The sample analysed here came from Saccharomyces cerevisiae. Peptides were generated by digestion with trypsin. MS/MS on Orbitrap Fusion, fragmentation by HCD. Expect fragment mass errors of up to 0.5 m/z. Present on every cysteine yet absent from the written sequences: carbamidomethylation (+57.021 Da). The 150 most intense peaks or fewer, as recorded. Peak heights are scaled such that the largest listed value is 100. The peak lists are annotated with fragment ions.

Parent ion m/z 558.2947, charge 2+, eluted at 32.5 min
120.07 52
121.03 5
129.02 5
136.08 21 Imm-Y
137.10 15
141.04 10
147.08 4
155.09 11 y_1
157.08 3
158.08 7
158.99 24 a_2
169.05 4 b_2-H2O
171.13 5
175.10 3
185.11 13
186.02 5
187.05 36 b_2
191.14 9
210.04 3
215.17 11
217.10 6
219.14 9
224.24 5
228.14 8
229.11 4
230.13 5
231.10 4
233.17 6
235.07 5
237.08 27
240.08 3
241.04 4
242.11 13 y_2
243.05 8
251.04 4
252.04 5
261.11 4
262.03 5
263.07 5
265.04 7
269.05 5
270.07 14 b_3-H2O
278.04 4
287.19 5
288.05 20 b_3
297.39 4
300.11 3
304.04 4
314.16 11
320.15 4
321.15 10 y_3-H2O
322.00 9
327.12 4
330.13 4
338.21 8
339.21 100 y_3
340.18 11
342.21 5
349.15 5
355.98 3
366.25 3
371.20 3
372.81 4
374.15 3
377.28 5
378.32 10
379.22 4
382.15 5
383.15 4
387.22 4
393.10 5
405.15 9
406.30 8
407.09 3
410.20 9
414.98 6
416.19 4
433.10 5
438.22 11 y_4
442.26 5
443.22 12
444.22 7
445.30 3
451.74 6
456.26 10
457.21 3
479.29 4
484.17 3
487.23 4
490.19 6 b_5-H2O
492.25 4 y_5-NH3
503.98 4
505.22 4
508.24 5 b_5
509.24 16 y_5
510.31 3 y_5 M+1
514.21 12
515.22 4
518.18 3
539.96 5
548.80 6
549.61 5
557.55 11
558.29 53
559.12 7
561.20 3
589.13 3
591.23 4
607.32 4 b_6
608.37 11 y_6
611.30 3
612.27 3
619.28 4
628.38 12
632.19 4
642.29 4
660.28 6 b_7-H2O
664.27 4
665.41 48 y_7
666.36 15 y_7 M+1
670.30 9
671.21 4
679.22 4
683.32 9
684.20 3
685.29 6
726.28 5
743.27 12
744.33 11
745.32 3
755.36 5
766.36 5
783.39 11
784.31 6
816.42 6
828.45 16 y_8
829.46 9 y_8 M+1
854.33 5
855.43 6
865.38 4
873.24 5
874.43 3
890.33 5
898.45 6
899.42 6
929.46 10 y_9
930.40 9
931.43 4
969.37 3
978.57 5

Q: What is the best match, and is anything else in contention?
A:
1. GETYGVAVPSK(+8), 0.99